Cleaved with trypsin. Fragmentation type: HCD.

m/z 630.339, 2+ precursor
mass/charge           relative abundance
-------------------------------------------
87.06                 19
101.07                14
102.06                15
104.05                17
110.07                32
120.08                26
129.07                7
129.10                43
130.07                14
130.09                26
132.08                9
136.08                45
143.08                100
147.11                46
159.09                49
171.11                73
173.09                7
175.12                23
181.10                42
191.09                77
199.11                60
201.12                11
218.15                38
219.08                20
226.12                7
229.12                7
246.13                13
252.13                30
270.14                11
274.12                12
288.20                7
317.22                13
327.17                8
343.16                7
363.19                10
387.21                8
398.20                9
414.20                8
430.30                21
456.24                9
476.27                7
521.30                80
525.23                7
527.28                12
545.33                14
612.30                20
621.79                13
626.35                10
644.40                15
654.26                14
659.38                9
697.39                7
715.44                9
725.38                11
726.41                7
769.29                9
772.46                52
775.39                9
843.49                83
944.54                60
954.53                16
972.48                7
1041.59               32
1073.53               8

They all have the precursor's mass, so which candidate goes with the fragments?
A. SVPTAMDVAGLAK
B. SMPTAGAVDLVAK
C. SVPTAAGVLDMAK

Candidate B, SMPTAGAVDLVAK. Looking at matched b and y ions, we get 3 for A, 13 for B and 4 for C.

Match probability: 0.99
Fragment assignments: 101.07 [int(AG-CO)], 104.05 [M immonium], 129.07 [int(AG)], 129.10 [y1-H2O], 130.09 [y1-NH3], 147.11 [y1], 171.11 [int(AV)], 173.09 [int(TA)], 181.10 [int(PT-H2O)], 191.09 [a2], 199.11 [int(PT)], 201.12 [y2-NH3], 218.15 [y2], 219.08 [b2], 229.12 [int(DL)], 252.13 [int(PTA-H2O)], 270.14 [int(PTA)], 317.22 [y3], 327.17 [int(PTAG)], 343.16 [int(GAVD)], 398.20 [int(PTAGA)], 430.30 [y4], 521.30 [y11^2+], 545.33 [y5], 644.40 [y6], 715.44 [y7], 772.46 [y8], 843.49 [y9], 944.54 [y10], 1041.59 [y11]